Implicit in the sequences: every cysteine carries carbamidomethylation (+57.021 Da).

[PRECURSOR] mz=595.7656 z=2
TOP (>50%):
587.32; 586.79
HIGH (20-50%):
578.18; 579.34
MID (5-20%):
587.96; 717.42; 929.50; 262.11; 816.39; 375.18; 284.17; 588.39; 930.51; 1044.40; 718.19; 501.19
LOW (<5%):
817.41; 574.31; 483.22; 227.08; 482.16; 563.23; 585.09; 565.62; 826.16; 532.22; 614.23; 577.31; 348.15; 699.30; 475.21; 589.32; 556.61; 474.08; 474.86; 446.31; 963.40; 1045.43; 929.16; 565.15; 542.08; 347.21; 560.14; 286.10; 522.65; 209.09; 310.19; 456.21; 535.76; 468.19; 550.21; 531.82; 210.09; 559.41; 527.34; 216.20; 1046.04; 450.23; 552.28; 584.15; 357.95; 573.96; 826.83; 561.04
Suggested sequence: TCLVESGCHK [0.99]
Mods: only the fixed ones
Calculated monoisotopic mass: 1189.5220 Da
Share of listed intensity explained: 37%
Protein's organism: Prymnesium parvum
Observed mass: 1189.517 Da
Order taken from the database: T1-C2, E5-S6, G7-C8
Marked peaks:
* 262.11 = b2
* 284.17 = y2
* 347.21 = a3
* 375.18 = b3
* 446.31 = a4
* 456.21 = b4-H2O
* 483.22 = y4-H2O
* 501.19 = y4
* 586.79 = parent-H2O(2+)
* 699.30 = y6-H2O
* 717.42 = y6
* 816.39 = y7
* 817.41 = y7+i
* 929.50 = y8
* 930.51 = y8+i
* 1044.40 = b9
* 1045.43 = b9+i

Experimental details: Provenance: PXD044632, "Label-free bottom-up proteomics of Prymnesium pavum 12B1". Organism of origin: Prymnesium parvum. Experimental condition: strain: 12B1; material: lyophilized cell pellet; extract: tryptic peptides (urea/SDS lysate). Cleaved with trypsin. Fragmentation: CID; instrument: Orbitrap Fusion. MS2 resolution: low (0.5 m/z tolerance).